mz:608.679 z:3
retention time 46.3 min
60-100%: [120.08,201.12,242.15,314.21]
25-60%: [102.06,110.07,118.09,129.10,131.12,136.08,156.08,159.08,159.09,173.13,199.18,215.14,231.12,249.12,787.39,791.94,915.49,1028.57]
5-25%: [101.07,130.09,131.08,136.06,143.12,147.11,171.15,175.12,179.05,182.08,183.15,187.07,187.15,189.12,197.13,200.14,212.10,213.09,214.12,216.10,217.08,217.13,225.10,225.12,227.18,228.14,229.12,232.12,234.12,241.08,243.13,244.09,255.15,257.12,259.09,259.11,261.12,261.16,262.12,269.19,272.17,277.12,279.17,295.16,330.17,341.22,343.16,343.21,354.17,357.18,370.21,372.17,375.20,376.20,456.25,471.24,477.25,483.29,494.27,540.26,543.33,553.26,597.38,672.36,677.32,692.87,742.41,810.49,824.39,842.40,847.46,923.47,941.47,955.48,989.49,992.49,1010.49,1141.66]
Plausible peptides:
1. LQVVNELLKDETVAPR	secure, 99%
Modifications: none
Monoisotopic mass: 1823.0153 Da
Bonds covered: 12 of 15
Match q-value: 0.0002
Protein match: Elongation factor 3A (YEF3, P16521)
Neutral mass: 1823.015 Da
Fragment assignments:
101.07	Q immonium
102.06	E immonium
175.12	y1
225.12	b2-NH3
242.15	b2
255.15	y2-NH3
272.17	y2
341.22	b3
343.21	y3
543.33	y5
672.36	y6
692.87	y12++
742.41	y13++
787.39	y7
791.94	y14++
847.46	y15-NH3++
915.49	y8
1028.57	y9
1141.66	y10

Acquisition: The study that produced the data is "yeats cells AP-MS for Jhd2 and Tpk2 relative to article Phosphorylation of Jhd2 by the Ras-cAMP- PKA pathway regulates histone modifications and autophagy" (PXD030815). Sample organism: Saccharomyces cerevisiae. The sample: material: affinity-purified protein complexes from cell lysate; medium: YPD rich medium; time: grown to OD600 1.0; extract: anti-FLAG or IgG bead affinity purification, on-bead trypsin digest. Cleaved with trypsin. The instrument was Q Exactive HF, and the fragmentation method was HCD.